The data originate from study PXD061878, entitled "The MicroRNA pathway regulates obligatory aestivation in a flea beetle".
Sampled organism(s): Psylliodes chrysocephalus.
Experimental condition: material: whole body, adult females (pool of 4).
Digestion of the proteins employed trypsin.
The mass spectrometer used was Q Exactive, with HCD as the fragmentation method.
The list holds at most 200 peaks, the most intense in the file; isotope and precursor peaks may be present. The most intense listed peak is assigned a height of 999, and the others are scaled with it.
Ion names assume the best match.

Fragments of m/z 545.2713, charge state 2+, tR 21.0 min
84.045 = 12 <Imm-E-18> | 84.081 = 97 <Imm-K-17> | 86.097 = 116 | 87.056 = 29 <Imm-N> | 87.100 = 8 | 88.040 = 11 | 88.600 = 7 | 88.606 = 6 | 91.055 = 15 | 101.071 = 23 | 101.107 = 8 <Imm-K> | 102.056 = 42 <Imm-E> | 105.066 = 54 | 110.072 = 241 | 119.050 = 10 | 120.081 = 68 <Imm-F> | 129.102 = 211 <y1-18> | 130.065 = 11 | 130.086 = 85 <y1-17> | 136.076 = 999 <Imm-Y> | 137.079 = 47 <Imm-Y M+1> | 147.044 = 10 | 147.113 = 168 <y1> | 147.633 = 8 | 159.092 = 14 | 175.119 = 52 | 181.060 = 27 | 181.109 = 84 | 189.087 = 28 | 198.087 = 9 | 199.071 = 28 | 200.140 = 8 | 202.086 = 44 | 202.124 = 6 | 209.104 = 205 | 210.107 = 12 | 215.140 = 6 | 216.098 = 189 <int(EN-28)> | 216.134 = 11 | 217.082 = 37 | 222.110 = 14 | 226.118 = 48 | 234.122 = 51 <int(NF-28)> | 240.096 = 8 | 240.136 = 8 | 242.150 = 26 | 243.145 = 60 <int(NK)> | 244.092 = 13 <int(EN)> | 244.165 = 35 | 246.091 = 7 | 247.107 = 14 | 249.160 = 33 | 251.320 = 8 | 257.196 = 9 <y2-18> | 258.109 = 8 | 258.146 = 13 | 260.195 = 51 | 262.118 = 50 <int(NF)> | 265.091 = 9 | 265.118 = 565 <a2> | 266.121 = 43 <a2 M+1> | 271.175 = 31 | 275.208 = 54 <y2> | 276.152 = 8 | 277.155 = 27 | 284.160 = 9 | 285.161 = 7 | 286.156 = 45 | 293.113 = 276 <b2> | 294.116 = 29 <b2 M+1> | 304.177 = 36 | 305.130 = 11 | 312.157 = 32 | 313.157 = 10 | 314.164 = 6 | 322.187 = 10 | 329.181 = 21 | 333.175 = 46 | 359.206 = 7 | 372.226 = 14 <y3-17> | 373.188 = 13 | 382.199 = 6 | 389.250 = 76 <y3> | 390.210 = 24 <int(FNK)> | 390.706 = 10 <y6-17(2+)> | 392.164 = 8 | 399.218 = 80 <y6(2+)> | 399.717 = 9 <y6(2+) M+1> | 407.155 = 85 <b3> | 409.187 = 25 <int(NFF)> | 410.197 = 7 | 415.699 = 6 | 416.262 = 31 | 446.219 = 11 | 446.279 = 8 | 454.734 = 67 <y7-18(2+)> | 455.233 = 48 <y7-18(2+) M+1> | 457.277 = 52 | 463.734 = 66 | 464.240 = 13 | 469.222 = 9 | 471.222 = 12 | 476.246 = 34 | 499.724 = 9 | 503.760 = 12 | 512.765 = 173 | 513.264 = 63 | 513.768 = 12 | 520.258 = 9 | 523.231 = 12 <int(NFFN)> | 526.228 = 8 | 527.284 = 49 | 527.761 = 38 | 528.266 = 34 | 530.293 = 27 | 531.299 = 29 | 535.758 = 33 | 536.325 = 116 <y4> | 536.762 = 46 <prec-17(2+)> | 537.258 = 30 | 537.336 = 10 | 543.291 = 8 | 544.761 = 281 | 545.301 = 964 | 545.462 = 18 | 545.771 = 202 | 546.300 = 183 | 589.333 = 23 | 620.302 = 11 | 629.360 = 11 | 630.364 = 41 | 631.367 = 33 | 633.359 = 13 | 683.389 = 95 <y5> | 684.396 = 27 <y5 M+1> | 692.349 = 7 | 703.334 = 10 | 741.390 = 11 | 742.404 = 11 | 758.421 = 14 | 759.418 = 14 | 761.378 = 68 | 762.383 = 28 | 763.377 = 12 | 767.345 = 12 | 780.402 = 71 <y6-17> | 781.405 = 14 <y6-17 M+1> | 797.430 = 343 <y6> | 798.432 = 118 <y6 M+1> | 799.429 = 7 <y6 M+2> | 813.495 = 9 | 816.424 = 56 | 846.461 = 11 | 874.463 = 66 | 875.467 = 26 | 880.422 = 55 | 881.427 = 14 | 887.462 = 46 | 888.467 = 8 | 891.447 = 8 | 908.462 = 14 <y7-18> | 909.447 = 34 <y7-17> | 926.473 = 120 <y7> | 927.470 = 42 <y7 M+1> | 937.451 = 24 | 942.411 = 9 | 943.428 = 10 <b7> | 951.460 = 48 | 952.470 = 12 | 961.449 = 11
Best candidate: YENFFNKK (high, 99%)
Modified residues: none | Chemical formula: C52H72N12O14 | Theoretical neutral mass: 1088.5291 Da | Mass error: -1.0 ppm | Matched intensity: 49% | Bonds covered: 7 of 7 | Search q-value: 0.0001 | Source protein: Cytochrome c oxidase subunit 5A, mitochondrial (PSYICH_LOCUS12015, A0A9P0GJI6) | Species: Psylliodes chrysocephalus | Precursor neutral mass: 1088.528 Da | Order not shown by the fragments: none